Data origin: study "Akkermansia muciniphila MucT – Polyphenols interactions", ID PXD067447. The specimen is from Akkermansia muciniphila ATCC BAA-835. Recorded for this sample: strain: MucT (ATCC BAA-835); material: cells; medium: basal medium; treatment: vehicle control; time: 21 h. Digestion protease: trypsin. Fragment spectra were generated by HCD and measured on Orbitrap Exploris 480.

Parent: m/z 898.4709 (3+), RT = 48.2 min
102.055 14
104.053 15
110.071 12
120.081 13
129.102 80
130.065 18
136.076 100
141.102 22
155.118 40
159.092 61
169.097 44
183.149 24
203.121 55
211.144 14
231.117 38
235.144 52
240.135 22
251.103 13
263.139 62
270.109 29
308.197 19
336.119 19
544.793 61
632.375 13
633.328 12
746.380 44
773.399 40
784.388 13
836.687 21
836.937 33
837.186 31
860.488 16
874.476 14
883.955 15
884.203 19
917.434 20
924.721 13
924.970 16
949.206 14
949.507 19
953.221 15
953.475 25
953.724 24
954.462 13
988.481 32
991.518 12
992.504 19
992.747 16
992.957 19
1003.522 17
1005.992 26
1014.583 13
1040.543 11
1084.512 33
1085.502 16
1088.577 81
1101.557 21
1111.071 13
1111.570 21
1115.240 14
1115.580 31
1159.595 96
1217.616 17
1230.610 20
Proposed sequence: YVLPPLPYAYDALEPMLDEKTVR - 0.90
Modifications: none | Calculated monoisotopic mass: 2692.3822 Da | Precursor mass error: +3.2 ppm | Share of listed intensity explained: 38% | Bond coverage: 10 of 22 | From protein: Superoxide dismutase (Amuc_1592, B2ULM5) | Observed mass: 2692.391 Da | Residues whose order the peaks leave open: Y1-V2, P5-L6, P7-A9, Y10-L13, L17-D18, E19-R23
Fragment annotation: y5 = 632.375, y7 = 860.488, y8 = 991.518, y9 = 1088.577, y9 2+ = 544.793, y10 = 1217.616, y17 2+ = 1005.992, y19 2+ = 1111.071, y20 2+ = 1159.595, y20 3+ = 773.399, b2 = 263.139, b9 = 1014.583, a2 = 235.144, internal LPP = 308.197, imm E = 102.055, imm M = 104.053, imm Y = 136.076, y19 2+ isotope = 1111.570